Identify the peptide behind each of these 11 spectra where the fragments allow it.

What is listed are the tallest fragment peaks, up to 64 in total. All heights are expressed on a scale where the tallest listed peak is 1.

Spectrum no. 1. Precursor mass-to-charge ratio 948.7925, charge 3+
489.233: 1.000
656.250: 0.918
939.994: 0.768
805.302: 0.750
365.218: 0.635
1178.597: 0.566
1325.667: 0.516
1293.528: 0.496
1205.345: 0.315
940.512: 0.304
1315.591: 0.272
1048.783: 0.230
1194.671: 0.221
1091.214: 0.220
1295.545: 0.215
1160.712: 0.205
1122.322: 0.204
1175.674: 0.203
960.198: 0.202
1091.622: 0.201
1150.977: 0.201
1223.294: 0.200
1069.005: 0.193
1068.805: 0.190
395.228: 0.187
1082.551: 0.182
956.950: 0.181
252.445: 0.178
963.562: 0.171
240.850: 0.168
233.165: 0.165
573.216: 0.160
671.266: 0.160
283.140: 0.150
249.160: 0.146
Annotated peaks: 365.22 [y3] | 1178.60 [y11] | 1325.67 [y12] | 805.30 [b7] | 1293.53 [b11] | 656.25 [b6-H2O] | 489.23 [internal PYID]
Likeliest peptide: EPMMNAMPYIDILFGNETEALVFAK, 60%

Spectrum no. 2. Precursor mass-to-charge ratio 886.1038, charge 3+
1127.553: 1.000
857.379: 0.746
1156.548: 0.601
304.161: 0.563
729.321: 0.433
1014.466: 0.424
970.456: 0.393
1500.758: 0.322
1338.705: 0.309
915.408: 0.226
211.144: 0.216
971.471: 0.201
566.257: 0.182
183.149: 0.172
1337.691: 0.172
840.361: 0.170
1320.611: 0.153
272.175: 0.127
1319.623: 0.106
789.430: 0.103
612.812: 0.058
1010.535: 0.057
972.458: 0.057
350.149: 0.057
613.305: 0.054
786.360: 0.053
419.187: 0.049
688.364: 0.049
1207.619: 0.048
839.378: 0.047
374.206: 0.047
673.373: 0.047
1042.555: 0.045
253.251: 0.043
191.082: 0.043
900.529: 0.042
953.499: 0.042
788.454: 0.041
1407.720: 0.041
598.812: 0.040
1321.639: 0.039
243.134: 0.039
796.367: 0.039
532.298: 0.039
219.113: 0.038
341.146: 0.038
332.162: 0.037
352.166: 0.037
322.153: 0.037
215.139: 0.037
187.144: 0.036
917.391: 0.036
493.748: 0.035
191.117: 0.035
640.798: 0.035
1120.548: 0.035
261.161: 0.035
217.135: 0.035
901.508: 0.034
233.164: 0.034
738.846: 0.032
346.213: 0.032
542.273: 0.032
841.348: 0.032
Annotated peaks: 304.16 [y2] | 419.19 [y3] | 566.26 [y4] | 729.32 [y5] | 857.38 [y6] | 970.46 [y7] | 1156.55 [y8] | 1319.62 [y9] | 219.11 [b2] | 786.36 [b7] | 915.41 [b8] | 1014.47 [b9] | 1127.55 [b10] | 612.81 [b11++] | 1337.69 [b12] | 1500.76 [b13] | 839.38 [y6-H2O] | 840.36 [y6-NH3] | 191.12 [a2] | 183.15 [internal LP-CO] | 211.14 [internal LP] | 215.14 [internal LE-CO] | 233.16 [internal FL-CO] | 243.13 [internal LE] | 261.16 [internal FL] | 322.15 [internal YW-CO] | 350.15 [internal YW] | 374.21 [internal PLY] | 673.37 [internal PLYWI]
Likeliest peptide: AFLEGMHEVLPLYWIQYFDER, 99%

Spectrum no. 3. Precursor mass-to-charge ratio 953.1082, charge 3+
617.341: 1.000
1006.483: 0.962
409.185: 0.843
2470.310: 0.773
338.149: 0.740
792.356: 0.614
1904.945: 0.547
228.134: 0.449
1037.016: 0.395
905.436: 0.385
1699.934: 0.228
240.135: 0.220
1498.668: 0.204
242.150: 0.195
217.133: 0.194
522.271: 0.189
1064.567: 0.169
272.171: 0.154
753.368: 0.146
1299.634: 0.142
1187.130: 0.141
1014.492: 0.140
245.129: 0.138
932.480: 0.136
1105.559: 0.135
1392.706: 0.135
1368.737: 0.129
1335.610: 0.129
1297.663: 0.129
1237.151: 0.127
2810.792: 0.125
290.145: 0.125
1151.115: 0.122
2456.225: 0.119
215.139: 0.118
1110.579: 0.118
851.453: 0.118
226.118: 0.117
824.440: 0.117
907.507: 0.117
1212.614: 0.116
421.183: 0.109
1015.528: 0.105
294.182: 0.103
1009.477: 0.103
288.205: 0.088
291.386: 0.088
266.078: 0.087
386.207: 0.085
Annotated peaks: 290.15 [y2] | 421.18 [y3] | 792.36 [y6] | 905.44 [y7] | 1006.48 [y8] | 1105.56 [y9] | 1335.61 [y11] | 1498.67 [y12] | 228.13 [b2] | 753.37 [b6] | 1014.49 [b8]
Likeliest peptide: NLNPQWNFPFTYDDVTLEELMDR, 99%

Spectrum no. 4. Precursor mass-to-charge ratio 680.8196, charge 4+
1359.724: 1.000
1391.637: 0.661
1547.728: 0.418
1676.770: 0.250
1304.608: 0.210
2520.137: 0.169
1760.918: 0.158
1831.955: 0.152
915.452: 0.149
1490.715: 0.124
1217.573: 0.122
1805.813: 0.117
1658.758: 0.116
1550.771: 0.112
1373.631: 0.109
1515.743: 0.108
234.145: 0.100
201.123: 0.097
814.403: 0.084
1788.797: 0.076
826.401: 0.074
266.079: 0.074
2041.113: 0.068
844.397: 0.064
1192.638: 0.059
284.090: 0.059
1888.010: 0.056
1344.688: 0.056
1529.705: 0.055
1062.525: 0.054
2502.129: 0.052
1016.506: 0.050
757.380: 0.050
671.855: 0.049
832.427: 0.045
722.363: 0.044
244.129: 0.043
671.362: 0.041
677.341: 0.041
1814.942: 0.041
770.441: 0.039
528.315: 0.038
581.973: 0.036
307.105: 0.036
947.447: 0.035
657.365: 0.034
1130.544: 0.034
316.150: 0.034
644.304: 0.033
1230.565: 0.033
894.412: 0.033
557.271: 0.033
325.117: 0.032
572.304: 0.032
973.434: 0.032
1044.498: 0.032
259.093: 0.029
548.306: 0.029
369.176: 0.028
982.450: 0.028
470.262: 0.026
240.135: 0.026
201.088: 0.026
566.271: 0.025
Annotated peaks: 234.15 [y2] | 548.31 [y5] | 677.34 [y6] | 814.40 [y7] | 1016.51 [y9] | 1130.54 [y10] | 1217.57 [y11] | 1304.61 [y12] | 1391.64 [y13] | 1490.72 [y14] | 1547.73 [y15] | 1676.77 [y16] | 982.45 [y19++] | 2520.14 [y24] | 201.12 [b2] | 316.15 [b3] | 572.30 [b5] | 757.38 [b7] | 915.45 [b9] | 1044.50 [b10] | 1230.57 [b12] | 1805.81 [b18] | 1373.63 [y13-H2O] | 1529.71 [y15-H2O] | 1658.76 [y16-H2O] | 973.43 [y19-H2O++] | 2502.13 [y24-H2O] | 826.40 [b8-H2O] | 1788.80 [b18-NH3] | 894.41 [b18-H2O++] | 201.09 [internal AE] | 244.13 [internal DK] | 259.09 [internal EE]
Likeliest peptide: SLDKQGQSAEEGVSSSNTTHENSISK, 99%

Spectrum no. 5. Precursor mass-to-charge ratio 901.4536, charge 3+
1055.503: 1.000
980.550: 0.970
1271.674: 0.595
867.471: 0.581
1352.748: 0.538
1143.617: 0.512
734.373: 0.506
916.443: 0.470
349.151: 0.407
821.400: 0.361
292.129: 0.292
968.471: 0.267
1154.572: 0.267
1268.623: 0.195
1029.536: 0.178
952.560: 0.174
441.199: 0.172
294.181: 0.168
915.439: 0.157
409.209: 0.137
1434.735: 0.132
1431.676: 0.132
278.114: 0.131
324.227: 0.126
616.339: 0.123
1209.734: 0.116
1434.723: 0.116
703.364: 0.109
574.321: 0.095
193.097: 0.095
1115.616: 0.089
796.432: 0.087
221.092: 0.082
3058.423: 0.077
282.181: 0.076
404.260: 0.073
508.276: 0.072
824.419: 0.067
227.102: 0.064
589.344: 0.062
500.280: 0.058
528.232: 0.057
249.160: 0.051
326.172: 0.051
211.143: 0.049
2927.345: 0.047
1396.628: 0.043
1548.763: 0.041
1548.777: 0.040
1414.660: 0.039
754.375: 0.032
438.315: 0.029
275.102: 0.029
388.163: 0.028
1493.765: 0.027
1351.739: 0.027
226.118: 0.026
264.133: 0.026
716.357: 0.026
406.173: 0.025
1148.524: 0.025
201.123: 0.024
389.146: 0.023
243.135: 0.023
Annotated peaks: 294.18 [y2] | 409.21 [y3] | 508.28 [y4] | 734.37 [y6] | 821.40 [y7] | 968.47 [y8] | 1055.50 [y9] | 1154.57 [y10] | 1268.62 [y11] | 1431.68 [y12] | 243.14 [b2] | 500.28 [b4] | 796.43 [b7] | 867.47 [b8] | 980.55 [b9] | 1143.62 [b10] | 1271.67 [b11] | 1434.74 [b12] | 1548.78 [b13] | 824.42 [b14++] | 1414.66 [y12-NH3] | 326.17 [b3-H2O] | 952.56 [a9] | 1115.62 [a10] | 226.12 [internal PQ] | 227.10 [internal PE] | 264.13 [internal YQ-CO] | 278.11 [internal YN] | 292.13 [internal YQ] | 406.17 [internal QYN] | 441.20 [internal PEVD]
Likeliest peptide: LETRPQAAIYQYNVSFSPEVDFK, 99%

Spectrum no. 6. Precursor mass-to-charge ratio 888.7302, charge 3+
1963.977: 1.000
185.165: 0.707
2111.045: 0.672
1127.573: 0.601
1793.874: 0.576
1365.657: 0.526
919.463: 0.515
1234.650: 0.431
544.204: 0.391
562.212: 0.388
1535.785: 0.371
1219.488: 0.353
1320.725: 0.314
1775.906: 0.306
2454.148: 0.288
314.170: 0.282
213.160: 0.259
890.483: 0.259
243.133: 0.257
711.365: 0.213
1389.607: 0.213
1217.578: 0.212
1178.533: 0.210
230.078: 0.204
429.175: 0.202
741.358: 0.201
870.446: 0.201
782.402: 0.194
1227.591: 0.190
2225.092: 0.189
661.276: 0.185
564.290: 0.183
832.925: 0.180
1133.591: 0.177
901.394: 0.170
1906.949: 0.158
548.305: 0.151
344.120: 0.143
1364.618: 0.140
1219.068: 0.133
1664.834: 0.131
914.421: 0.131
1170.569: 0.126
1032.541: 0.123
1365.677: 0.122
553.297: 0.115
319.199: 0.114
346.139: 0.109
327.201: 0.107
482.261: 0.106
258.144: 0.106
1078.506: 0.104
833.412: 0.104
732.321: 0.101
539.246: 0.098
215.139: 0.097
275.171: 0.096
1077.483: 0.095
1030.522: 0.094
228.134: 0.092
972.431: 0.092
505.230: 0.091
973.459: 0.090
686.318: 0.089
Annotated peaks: 319.20 [y3] | 482.26 [y4] | 553.30 [y5] | 741.36 [y7] | 901.39 [y8] | 972.43 [y9] | 1219.49 [y11] | 1389.61 [y13] | 346.14 [b3] | 562.21 [b5] | 661.28 [b6] | 732.32 [b7] | 429.18 [b4-H2O] | 544.20 [b5-H2O]
Likeliest peptide: (-17.03)-QSFTDVATGSLGQGLSC(+57.02)AC(+57.02)GMAYTAK, 90%

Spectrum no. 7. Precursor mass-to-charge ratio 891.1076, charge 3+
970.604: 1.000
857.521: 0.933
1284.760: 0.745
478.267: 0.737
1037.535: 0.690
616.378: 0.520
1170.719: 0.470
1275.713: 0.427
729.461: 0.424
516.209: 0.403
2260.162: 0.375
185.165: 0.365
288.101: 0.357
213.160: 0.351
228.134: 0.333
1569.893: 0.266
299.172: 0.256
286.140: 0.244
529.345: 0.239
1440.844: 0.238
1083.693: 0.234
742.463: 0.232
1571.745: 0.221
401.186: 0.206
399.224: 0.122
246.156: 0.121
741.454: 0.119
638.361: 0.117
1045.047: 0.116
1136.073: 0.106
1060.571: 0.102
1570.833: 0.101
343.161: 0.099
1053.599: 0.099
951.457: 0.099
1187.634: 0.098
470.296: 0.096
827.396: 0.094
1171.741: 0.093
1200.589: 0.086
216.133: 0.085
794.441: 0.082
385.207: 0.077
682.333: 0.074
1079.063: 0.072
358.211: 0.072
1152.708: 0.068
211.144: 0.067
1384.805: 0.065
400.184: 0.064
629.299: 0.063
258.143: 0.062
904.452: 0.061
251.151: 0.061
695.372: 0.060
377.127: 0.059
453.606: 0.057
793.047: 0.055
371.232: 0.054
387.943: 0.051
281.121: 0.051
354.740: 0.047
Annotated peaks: 478.27 [y4] | 827.40 [y7] | 1037.54 [y9] | 1200.59 [y10] | 1136.07 [y20++] | 288.10 [b2] | 401.19 [b3] | 516.21 [b4] | 629.30 [b5] | 258.14 [internal LGS] | 286.14 [internal DLG] | 343.16 [internal NLD] | 371.23 [internal LGSI] | 399.22 [internal LDLG]
Likeliest peptide: (+42.01)-MNLDLGSISKPLC(+57.02)YPLAYDPSFK, 90%

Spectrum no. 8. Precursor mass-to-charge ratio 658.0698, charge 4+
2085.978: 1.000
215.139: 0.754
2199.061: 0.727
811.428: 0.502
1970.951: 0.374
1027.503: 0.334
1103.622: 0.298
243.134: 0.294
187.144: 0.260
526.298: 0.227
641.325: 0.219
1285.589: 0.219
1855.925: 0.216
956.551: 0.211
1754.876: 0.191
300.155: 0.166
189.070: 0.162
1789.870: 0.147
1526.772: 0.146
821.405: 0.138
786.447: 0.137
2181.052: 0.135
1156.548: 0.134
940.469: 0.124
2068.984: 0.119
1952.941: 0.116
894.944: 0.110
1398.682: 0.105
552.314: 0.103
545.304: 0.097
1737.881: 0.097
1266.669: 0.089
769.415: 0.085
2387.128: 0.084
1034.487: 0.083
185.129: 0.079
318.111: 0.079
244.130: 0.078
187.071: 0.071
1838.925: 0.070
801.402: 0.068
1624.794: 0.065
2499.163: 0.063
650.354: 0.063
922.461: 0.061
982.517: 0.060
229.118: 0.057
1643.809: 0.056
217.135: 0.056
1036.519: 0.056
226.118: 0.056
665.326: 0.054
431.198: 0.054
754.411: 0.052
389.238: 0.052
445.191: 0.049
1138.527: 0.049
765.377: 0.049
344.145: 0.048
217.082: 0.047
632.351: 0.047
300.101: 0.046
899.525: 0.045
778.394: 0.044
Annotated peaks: 389.24 [y3] | 526.30 [y4] | 641.33 [y5] | 754.41 [y6] | 811.43 [y7] | 940.47 [y8] | 1027.50 [y9] | 1156.55 [y10] | 1285.59 [y11] | 1398.68 [y12] | 1526.77 [y13] | 821.41 [y14++] | 1754.88 [y15] | 1855.93 [y16] | 1970.95 [y17] | 2085.98 [y18] | 2199.06 [y19] | 2387.13 [y21] | 243.13 [b2] | 300.16 [b3] | 431.20 [b4] | 922.46 [y8-H2O] | 1138.53 [y10-H2O] | 1952.94 [y17-H2O] | 1034.49 [y18-H2O++] | 2181.05 [y19-H2O] | 215.14 [a2] | 187.07 [internal EG] | 189.07 [internal GM] | 217.08 [internal DT] | 229.12 [internal LD] | 244.13 [internal DK] | 300.10 [internal EGM-H2O] | 318.11 [internal EGM] | 344.15 [internal LDD] | 445.19 [internal LDDT]
Likeliest peptide: IEGMLDDTLDKIEESEGIDHLEK, 99%

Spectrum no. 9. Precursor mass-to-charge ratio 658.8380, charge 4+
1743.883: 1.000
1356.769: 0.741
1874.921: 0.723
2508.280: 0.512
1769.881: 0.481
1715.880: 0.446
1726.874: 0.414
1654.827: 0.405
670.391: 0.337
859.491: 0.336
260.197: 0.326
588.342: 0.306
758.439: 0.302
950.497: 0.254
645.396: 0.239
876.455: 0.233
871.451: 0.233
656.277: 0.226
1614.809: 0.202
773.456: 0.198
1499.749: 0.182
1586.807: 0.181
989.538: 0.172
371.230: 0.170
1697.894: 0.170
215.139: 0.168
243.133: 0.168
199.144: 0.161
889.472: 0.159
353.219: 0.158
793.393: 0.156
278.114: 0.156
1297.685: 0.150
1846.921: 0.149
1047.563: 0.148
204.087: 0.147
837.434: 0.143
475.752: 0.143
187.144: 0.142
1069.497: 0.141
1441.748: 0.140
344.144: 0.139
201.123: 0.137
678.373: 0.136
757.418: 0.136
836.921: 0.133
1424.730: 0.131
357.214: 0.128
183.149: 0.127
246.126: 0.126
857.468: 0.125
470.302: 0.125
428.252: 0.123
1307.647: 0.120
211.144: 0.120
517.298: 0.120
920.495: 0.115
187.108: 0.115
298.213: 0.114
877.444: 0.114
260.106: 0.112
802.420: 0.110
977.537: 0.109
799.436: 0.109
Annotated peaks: 260.20 [y2] | 645.40 [y7] | 773.46 [y8] | 977.54 [y10] | 871.45 [y17++] | 1307.65 [b11] | 371.23 [y4-NH3] | 470.30 [y5-NH3]
Likeliest peptide: KDYIKNEVTTDYNAGFQSAVAGLK, 90%

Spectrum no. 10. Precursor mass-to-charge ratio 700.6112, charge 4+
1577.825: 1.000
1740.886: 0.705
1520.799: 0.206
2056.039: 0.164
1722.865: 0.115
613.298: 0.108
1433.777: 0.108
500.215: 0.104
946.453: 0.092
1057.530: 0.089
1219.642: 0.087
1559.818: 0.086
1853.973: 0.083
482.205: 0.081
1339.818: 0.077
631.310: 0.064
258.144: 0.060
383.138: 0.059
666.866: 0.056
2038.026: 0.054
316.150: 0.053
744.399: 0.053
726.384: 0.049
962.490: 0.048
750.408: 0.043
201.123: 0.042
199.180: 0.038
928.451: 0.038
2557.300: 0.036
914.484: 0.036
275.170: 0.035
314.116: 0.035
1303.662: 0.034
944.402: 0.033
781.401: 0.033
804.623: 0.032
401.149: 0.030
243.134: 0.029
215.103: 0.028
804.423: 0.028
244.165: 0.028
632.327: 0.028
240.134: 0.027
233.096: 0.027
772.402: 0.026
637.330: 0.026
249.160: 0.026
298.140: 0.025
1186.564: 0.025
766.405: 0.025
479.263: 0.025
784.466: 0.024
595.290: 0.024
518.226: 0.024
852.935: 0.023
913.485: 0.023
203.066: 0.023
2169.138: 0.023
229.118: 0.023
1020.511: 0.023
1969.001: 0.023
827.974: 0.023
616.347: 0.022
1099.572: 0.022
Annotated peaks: 275.17 [y2] | 479.26 [y4] | 240.13 [y4++] | 637.33 [y6] | 750.41 [y7] | 962.49 [y9] | 1219.64 [y11] | 666.87 [y12++] | 1433.78 [y13] | 1520.80 [y14] | 1577.83 [y15] | 1740.89 [y16] | 1853.97 [y17] | 1969.00 [y18] | 2056.04 [y19] | 518.23 [b5] | 631.31 [b6] | 744.40 [b7] | 946.45 [b9] | 258.14 [y2-NH3] | 1559.82 [y15-H2O] | 1722.87 [y16-H2O] | 2038.03 [y19-H2O] | 314.12 [b3-H2O] | 401.15 [b4-H2O] | 500.22 [b5-H2O] | 613.30 [b6-H2O] | 726.38 [b7-H2O] | 928.45 [b9-H2O] | 233.10 [a2] | 201.12 [internal IS] | 203.07 [internal SD] | 229.12 [internal DL] | 298.14 [internal ISD-H2O] | 316.15 [internal ISD]
Likeliest peptide: EMASVLISDLYGSTLTRPDIASGFQK, 99%

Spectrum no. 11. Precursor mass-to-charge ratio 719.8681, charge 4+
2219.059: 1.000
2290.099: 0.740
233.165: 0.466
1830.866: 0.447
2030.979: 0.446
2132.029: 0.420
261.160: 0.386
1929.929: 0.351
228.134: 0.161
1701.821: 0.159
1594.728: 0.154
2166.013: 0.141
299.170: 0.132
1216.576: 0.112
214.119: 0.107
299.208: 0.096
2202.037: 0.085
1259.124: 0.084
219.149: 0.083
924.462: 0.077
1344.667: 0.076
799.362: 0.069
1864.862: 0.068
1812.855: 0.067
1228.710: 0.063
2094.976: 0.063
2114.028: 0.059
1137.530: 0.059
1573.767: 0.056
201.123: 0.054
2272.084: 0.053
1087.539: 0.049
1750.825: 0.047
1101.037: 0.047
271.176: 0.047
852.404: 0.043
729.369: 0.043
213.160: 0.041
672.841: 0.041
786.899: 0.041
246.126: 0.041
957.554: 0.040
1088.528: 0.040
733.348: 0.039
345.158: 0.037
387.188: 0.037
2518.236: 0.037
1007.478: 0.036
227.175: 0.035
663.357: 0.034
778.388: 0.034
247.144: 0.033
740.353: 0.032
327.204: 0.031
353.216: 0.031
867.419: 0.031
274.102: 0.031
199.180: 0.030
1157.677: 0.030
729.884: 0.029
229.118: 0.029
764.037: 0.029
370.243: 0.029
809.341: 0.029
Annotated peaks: 663.36 [y5] | 924.46 [y7] | 1087.54 [y8] | 1216.58 [y9] | 1344.67 [y10] | 672.84 [y10++] | 786.90 [y12++] | 1701.82 [y13] | 1830.87 [y14] | 1929.93 [y15] | 2030.98 [y16] | 2132.03 [y17] | 2219.06 [y18] | 740.35 [y18+++] | 2290.10 [y19] | 764.04 [y19+++] | 1259.12 [y22++] | 261.16 [b2] | 778.39 [y12-NH3++] | 1812.86 [y14-H2O] | 1007.48 [y16-NH3++] | 2114.03 [y17-H2O] | 2202.04 [y18-NH3] | 1101.04 [y18-H2O++] | 2272.08 [y19-H2O] | 233.17 [a2] | 201.12 [internal TV] | 214.12 [internal VGG] | 219.15 [internal FV-CO] | 228.13 [internal GGL] | 229.12 [internal VE] | 247.14 [internal FV] | 299.17 [internal GGLA] | 327.20 [internal VGGL]
Likeliest peptide: IFVGGLASTTVEEDIKEYFNSLC(+57.02)RK, 99%

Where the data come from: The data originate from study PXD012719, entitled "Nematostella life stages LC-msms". The material is from Nematostella vectensis. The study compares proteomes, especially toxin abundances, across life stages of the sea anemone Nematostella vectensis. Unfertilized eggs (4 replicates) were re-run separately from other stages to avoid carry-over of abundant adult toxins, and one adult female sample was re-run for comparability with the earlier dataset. Eggs dejellied with cysteine; lysis in 8 M urea/ammonium bicarbonate, DTT/iodoacetamide, trypsin digestion, C18 StageTip desalting; nanoUHPLC 180-min gradient on 50 cm PepMap C18, Q Exactive Plus, data-dependent top-15 HCD. Proteolysis was carried out with trypsin. Fragment m/z values are singly charged equivalents where a charge could be assigned, and as recorded otherwise.